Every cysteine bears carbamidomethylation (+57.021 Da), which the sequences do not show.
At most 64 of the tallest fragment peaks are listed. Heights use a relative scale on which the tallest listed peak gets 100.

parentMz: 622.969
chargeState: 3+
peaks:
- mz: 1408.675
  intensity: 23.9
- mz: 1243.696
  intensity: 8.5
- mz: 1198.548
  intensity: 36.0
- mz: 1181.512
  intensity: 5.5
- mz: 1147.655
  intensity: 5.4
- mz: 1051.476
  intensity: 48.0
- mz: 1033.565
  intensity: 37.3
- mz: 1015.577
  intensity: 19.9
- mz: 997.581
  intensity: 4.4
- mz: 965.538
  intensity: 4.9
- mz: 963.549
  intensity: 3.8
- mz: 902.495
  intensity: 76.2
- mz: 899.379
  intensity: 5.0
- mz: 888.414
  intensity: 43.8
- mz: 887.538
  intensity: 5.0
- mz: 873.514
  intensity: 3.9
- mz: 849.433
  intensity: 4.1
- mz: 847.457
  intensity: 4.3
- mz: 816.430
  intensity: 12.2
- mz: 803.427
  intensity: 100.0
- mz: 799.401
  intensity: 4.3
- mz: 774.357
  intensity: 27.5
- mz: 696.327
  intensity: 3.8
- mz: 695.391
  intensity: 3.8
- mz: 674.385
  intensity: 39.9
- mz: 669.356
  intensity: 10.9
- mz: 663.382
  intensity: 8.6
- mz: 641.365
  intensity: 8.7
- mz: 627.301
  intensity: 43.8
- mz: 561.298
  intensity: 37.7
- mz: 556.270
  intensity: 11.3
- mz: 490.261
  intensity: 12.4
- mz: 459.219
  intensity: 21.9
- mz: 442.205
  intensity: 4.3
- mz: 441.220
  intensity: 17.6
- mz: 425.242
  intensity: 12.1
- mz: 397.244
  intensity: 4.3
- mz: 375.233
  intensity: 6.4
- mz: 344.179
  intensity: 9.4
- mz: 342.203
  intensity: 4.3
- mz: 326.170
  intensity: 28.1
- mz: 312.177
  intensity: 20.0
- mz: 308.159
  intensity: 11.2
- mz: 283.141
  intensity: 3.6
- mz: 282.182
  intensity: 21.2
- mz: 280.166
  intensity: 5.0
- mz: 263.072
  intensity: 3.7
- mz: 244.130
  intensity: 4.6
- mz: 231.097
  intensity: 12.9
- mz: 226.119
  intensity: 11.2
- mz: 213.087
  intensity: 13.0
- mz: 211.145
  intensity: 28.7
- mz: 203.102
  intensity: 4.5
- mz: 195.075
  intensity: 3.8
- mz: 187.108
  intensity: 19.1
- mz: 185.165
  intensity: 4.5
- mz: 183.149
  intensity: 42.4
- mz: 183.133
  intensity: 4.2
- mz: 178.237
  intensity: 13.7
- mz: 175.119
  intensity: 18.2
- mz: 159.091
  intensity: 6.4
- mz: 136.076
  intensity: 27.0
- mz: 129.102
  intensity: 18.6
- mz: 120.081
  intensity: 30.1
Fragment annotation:
175.119,y1
312.177,y2
441.220,y3
627.301,y4
774.357,y5
888.414,y6
1051.476,y7
1198.548,y8
1408.675,y10
244.130,b2
459.219,b4
556.270,b5
669.356,b6
816.430,b7
1181.512,y8-NH3
696.327,y10-NH3^2+
226.119,b2-H2O
326.170,b6-H2O^2+
799.401,b7-NH3
641.365,a6
183.149,int PI-CO
211.145,int PI
120.081,immonium F
136.076,immonium Y
159.091,immonium W
Potential peptides: {"DKTNPIFYNFWEHR": "99%"}
Molecular formula: C88H119N23O23; Backbone bonds with an ion: 11 of 13; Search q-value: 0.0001; Observed mass: 1865.885 Da; Order not fixed by the main ion series: D1-K2, T3-N4

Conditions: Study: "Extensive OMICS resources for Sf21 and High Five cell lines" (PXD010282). The study's record names Spodoptera frugiperda and Trichoplusia ni. Sample conditions: strain: High Five; material: cells; extract: tryptic peptides, high pH reversed-phase prefractionated; method: MaxQuant Andromeda peak list, HCD FTMS. Peptides were generated by digestion with trypsin. Where isotope peaks gave a fragment's charge, it was converted to its singly charged m/z.